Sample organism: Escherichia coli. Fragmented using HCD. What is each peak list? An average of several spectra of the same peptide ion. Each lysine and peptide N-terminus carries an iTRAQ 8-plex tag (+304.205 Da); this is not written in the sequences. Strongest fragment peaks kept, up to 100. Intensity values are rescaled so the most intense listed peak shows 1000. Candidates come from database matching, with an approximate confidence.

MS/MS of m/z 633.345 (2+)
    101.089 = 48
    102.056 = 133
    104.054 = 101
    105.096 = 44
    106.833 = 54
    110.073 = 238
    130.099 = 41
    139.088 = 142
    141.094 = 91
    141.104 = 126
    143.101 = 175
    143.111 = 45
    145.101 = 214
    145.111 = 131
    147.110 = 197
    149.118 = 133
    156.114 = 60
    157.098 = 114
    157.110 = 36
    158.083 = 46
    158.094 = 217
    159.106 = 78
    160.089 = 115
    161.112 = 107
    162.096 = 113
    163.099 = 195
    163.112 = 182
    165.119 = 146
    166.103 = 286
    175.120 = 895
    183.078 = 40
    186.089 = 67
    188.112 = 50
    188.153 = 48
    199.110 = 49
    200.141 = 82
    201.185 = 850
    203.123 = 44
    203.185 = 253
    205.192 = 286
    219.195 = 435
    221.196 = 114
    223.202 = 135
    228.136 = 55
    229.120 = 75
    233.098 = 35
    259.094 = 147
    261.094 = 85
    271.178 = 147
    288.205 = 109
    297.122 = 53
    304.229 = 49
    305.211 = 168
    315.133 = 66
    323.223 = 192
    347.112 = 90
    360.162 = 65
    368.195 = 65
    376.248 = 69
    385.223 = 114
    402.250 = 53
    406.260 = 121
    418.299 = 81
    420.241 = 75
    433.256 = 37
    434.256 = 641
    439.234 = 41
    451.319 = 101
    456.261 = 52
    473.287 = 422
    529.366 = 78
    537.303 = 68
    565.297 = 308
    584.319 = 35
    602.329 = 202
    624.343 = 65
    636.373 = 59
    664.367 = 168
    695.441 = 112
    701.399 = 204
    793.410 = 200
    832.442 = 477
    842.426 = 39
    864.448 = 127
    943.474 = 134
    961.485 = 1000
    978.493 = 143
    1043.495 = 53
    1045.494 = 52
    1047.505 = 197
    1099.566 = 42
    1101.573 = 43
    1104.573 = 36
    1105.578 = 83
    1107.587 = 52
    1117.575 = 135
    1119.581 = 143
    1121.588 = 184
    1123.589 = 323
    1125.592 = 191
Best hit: EMVEANLR (99%)
Modified residues: only the fixed ones
Formula: C46[13C]7H92N15[15N]O17S
Matched intensity: 36%
Source protein: RNA polymerase sigma factor RpoD (rpoD, P00579)
Species: Escherichia coli
Peak identities: immonium E 102.056 | immonium M 104.054 | y1-H2O 157.110 | y1-NH3 158.094 | y1 175.120 | y2-NH3 271.178 | y2 288.205 | int EAN-H2O 297.122 | cleaved tag 305.211 | int EAN 315.133 | int MVE 360.162 | y3-NH3 385.223 | y3 402.250 | a1 406.260 | b1 434.256 | y4-NH3 456.261 | y4 473.287 | a2 537.303 | b2 565.297 | y5-H2O 584.319 | y5 602.329 | parent-H2O++ 624.343 | a3 636.373 | b3 664.367 | y6 701.399 | b4 793.410 | y7 832.442 | b5 864.448 | b6 978.493